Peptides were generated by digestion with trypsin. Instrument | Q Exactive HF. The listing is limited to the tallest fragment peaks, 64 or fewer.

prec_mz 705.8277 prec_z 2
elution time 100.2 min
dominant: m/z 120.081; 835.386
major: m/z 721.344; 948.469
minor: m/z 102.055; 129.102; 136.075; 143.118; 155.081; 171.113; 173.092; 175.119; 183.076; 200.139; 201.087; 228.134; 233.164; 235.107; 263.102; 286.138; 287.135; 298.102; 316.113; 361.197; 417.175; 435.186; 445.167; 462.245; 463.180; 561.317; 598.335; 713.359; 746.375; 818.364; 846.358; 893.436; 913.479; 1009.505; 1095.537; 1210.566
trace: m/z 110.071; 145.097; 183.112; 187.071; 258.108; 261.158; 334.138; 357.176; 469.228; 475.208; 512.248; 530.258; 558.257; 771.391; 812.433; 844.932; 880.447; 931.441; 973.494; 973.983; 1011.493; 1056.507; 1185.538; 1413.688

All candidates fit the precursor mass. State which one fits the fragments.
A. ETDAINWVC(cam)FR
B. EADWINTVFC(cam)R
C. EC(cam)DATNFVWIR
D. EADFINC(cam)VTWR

Option D.

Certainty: 99%
Labelled peaks: 175.119 y1, 361.197 y2, 462.245 y3, 561.317 y4, 721.344 y5, 835.386 y6, 948.469 y7, 1095.537 y8, 1210.566 y9, 201.087 b2, 316.113 b3, 463.180 b4, 818.364 y6-NH3, 931.441 y7-NH3, 183.076 b2-H2O, 298.102 b3-H2O, 445.167 b4-H2O, 558.257 b5-H2O, 102.055 a1, 173.092 a2, 435.186 a4, 187.071 int(AD), 200.139 int(IN-CO), 228.134 int(IN), 233.164 int(FI-CO), 235.107 int(DF-CO), 261.158 int(FI), 263.102 int(DF), 334.138 int(ADF), 120.081 immonium F
Looks chimeric with: GLDAAFKDEQKTVDFYLR, 3+, precursor 706.03. Ions: 171.113 b2, 286.138 b3, 357.176 b4, 598.335 y4, 713.359 y5, 812.433 y6, 913.479 y7